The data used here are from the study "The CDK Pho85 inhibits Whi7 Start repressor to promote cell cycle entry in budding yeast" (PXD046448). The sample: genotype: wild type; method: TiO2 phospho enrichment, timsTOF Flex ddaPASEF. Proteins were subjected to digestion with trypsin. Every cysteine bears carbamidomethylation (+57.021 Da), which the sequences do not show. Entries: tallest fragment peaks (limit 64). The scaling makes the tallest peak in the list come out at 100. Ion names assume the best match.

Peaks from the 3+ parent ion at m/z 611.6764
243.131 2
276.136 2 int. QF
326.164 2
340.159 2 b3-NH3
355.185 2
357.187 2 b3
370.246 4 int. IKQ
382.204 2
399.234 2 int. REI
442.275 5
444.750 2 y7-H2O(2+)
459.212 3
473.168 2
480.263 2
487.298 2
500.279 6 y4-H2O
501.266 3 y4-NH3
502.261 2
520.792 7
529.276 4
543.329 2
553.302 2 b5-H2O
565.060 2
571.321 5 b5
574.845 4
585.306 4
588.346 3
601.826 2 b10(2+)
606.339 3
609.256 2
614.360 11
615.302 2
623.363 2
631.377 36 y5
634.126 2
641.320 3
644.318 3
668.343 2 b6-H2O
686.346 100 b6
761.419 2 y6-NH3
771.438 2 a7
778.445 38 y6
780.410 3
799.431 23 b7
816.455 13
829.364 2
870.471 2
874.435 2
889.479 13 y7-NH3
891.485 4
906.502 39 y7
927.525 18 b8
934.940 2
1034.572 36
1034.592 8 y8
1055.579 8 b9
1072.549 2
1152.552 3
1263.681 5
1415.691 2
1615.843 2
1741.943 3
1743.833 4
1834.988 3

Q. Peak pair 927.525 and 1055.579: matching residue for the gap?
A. With a residue mass of 128.059, glutamine (Q) matches the gap of 128.054.

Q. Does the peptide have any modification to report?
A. None to report.

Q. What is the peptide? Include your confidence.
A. AREITDIKQFLELTR
Chance of being right: 0.99
Also possible: none close